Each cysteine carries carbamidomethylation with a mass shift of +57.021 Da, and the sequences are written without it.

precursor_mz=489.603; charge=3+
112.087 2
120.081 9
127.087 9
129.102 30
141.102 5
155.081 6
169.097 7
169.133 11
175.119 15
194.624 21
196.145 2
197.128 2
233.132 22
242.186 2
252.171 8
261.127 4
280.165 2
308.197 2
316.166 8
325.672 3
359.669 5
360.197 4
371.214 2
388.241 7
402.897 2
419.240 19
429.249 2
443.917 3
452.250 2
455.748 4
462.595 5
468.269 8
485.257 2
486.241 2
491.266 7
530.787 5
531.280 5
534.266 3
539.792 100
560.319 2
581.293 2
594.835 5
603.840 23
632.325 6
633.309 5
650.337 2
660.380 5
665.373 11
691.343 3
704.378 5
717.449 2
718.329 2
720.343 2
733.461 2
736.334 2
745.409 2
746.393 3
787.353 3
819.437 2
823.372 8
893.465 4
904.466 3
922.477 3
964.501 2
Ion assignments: y1+ +R = 175.119 | y3+ +GR = 388.241 | y3++ = 194.624 | y5+ +FD = 650.337 | y5++ = 325.672 | y7++ +FI = 455.748 | y8++ +A = 491.266 | y9++ +P = 539.792 | y9+++ = 360.197 | y10++ +K = 603.840 | y10+++ = 402.897 | y11++ +L = 660.380 | b2+ +M[Oxidation]L = 261.127 | b6+ = 704.378 | y4-H2O+ = 485.257 | y4-NH3+ = 486.241 | y5-H2O+ = 632.325 | y5-NH3+ = 633.309 | y6-H2O+ = 745.409 | y6-NH3+ = 746.393 | y7-NH3+ = 893.465 | y8-NH3+ = 964.501 | y9-H2O++ = 530.787 | y10-H2O++ = 594.835 | b2-CH4SO+ = 197.128 | b3-H2O+ = 371.214 | b9-H2O++ = 531.280 | a2+ = 233.132 | parent-CH4SO+++ = 468.269 | int. PA-CO = 141.102 | int. PA = 169.097 | int. LK = 242.186 | int. PAF = 316.166 | int. PAFI = 429.249 | int. PAFIFD = 691.343 | Imm-R-NH3 = 112.087 | Imm-F = 120.081
Putative IDs:
* M[Oxidation]LKPAFIFDGRR, almost certain, 99%
Mods: oxidation on M1
Explained intensity: 68%
Bond coverage: 9 of 11
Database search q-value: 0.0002
Organism: Homo sapiens
Order not fixed by the main ion series: F8-D9, G10-R11

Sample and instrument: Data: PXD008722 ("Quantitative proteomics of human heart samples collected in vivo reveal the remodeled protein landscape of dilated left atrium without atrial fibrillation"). The biological material was derived from Homo sapiens. Conditions of this sample: material: right atrium biopsy; clinical group: mitral valve regurgitation; fraction: 7. The peptides come from proteins digested with trypsin. Spectra from Q Exactive, fragmentation method HCD.